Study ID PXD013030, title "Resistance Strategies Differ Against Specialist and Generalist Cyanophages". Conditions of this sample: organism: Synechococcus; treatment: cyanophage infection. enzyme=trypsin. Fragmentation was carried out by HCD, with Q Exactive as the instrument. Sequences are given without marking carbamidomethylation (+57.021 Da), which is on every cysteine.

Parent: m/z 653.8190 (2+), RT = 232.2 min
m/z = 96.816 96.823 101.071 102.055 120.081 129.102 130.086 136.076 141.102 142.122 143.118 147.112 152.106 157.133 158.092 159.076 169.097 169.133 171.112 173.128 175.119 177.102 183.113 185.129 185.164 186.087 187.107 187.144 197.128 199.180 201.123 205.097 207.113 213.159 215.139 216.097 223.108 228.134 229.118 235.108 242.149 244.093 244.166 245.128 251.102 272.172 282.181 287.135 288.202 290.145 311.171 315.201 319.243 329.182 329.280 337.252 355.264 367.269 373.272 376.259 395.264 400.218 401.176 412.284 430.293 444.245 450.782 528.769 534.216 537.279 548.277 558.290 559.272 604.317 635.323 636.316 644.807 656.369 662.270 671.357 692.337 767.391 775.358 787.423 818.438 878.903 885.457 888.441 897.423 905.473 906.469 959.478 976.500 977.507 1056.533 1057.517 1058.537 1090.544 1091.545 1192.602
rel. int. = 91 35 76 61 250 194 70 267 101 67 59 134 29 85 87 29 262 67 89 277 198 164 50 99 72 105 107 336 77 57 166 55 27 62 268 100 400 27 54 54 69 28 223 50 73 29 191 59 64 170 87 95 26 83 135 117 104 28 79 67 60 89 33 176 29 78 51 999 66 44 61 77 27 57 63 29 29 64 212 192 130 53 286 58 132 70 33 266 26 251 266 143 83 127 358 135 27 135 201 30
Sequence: SYPALLQEDDR
Reliability: almost certain
Close rivals: none
Chemical formula: C56H87N15O21 | Share of listed intensity explained: 33% | Bond coverage: 8 of 10 | Measured neutral mass: 1305.623 Da | Stretches of unproven order: S1-Y2, E8-D9
What each peak is: 528.769 -> y9²⁺; 223.108 -> a2; 1056.533 -> y9; 775.358 -> y6; 136.076 -> Imm-Y; 888.441 -> y7; 662.270 -> y5; 175.119 -> y1; 282.181 -> internal PAL; 290.145 -> y2; 959.478 -> y8; 158.092 -> y1-NH3; 101.071 -> Imm-Q; 251.102 -> b2; 534.216 -> y4; 102.055 -> Imm-E; 395.264 -> internal PALL; 644.807 -> parent-H2O²⁺